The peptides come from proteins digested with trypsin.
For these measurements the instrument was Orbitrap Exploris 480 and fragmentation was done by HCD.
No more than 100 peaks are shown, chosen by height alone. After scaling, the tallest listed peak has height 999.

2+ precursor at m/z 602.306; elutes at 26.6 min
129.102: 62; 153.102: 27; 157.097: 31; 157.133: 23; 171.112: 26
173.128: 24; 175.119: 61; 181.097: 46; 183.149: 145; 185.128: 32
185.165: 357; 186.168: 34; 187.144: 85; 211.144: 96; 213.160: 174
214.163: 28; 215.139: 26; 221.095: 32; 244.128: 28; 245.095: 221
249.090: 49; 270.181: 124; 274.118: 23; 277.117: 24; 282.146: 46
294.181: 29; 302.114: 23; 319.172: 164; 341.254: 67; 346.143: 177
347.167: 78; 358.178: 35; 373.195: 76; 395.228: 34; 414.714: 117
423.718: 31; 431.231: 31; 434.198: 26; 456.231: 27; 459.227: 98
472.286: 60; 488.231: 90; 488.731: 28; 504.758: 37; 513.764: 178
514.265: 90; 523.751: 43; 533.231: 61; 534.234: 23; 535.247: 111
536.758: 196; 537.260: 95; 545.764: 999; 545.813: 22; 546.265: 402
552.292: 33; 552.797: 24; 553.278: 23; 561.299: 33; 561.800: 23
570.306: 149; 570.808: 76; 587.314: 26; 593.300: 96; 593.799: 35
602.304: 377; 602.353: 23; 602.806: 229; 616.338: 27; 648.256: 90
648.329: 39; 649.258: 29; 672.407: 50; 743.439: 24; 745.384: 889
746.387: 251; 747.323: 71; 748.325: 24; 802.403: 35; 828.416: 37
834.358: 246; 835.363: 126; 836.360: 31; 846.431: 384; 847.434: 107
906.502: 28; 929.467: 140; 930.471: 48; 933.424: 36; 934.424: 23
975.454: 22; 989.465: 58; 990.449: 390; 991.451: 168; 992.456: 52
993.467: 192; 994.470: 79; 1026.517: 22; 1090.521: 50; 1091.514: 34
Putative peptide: LPM(ox)TPITDSGR - 0.99
PTMs: oxidation on M3 | Elemental formula: C50H86N14O18S | Matched intensity: 68% | Stretches of unproven order: S9-G10
Peaks accounted for:
175.119: y1
183.149: a2
187.144: int(IT-28)
211.144: b2
215.139: int(IT)
221.095: int(M(ox)T-28)
245.095: int(PM(ox))
249.090: int(M(ox)T)
294.181: b3-64
319.172: y3
346.143: int(PM(ox)T)
358.178: b3
373.195: y7^2
395.228: b4-64
414.714: y8-18^2
423.718: y8^2
431.231: a4
434.198: y4
459.227: b4
488.231: y9-18^2
488.731: y9-18^2+i
513.764: y10-64^2
514.265: y10-64^2+i
535.247: y5
536.758: y10-18^2
537.260: y10-18^2+i
545.764: y10^2
546.265: y10^2+i
570.306: precursor-64^2
570.808: precursor-64^2+i
593.300: precursor-18^2
593.799: precursor-18^2+i
602.304: precursor^2
602.806: precursor^2+i
648.329: y6
745.384: y7
746.387: y7+i
828.416: y8-18
846.431: y8
847.434: y8+i
929.467: y9-64
930.471: y9-64+i
975.454: y9-18
993.467: y9
994.470: y9+i
1026.517: y10-64
1090.521: y10